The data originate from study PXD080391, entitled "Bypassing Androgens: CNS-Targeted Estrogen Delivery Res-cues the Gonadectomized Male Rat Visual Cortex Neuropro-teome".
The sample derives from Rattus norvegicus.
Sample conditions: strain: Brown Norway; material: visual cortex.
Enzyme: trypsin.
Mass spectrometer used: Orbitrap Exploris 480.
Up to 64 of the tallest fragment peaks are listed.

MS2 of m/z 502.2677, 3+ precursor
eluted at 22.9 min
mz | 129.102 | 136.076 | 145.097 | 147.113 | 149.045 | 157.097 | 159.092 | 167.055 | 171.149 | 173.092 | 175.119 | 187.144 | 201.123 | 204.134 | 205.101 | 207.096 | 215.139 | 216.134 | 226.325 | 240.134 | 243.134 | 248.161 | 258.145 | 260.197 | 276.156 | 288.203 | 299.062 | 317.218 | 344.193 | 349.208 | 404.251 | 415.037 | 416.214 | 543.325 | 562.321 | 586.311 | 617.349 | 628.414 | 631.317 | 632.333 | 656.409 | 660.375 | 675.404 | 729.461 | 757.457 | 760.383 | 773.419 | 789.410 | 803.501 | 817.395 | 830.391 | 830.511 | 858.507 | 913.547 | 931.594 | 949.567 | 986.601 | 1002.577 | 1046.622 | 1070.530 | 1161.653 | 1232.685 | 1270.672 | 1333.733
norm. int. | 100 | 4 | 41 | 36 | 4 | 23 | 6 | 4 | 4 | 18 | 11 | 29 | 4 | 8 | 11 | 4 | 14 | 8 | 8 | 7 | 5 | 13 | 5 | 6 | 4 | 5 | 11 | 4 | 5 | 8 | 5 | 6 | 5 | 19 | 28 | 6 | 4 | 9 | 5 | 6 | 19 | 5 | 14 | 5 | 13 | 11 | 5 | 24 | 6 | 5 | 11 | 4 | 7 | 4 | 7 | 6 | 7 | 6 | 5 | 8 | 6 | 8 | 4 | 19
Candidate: SKQLEEDISAKEK
Estimated confidence: firm, 99%
Theoretical neutral mass: 1503.7781 Da
Matched intensity: 30%
Bond coverage: 7 of 12
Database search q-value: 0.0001
Neutral mass: 1503.781 Da
Residues the ladder does not order: S1-K2, L4-D7, S9-A10
Fragment ions: 129.102: y1-H2O; 147.113: y1; 216.134: b2; 258.145: y2-H2O; 276.156: y2; 344.193: b3; 404.251: y3; 562.321: y5; 675.404: y6; 830.391: b7